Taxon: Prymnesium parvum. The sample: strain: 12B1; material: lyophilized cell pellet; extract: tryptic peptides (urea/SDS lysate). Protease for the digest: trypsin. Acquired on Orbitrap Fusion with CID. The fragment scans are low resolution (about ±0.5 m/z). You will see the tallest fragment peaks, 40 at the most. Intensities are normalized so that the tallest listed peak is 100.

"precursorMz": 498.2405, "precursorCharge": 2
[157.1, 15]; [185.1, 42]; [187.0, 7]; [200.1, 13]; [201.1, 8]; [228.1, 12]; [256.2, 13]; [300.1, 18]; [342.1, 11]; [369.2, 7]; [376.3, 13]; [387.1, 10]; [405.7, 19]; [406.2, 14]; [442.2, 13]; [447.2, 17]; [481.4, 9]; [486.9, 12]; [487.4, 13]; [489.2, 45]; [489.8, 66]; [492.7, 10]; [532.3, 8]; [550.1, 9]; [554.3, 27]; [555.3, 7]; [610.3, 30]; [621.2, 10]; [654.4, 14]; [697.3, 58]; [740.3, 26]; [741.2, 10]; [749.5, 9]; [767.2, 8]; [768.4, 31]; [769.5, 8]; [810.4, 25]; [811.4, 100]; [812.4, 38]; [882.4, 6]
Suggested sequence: LAAGEYSER (0.99)
PTMs: none
Elemental formula: C42H66N12O16
Error: -5.5 ppm
Intensity explained: 47%
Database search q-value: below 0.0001
Taxon: Prymnesium parvum
Residues whose order the peaks leave open: Y6-R9
Ion assignments: 554.3 [y4], 342.1 [y5^2+], 740.3 [y6], 811.4 [y7], 406.2 [y7^2+], 882.4 [y8], 185.1 [b2], 256.2 [b3], 442.2 [b5], 228.1 [a3], 157.1 [a2 or y1-18], 489.2 [precursor-18^2+], 555.3 [y4 isotope], 741.2 [y6 isotope], 812.4 [y7 isotope]